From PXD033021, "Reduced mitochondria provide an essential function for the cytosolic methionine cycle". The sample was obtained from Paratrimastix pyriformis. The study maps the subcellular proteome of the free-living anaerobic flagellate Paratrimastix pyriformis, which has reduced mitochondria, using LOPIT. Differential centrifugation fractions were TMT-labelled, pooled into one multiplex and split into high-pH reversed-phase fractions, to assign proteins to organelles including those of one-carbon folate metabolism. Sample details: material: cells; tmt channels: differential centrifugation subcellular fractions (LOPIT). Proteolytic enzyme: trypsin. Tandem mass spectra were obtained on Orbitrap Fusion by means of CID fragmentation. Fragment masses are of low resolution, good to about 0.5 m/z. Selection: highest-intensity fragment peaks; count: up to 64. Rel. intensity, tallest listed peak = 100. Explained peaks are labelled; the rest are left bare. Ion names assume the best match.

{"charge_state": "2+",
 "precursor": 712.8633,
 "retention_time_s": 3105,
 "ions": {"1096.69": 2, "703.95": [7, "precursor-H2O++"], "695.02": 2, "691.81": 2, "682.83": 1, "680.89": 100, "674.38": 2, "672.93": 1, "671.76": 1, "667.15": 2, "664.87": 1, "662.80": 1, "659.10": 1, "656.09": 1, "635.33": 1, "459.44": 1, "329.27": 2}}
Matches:
1. [+229.1629]-VC[+57.0215]ANTAAM[+15.9949]VSR, 60%
Observed mass: 1423.712 Da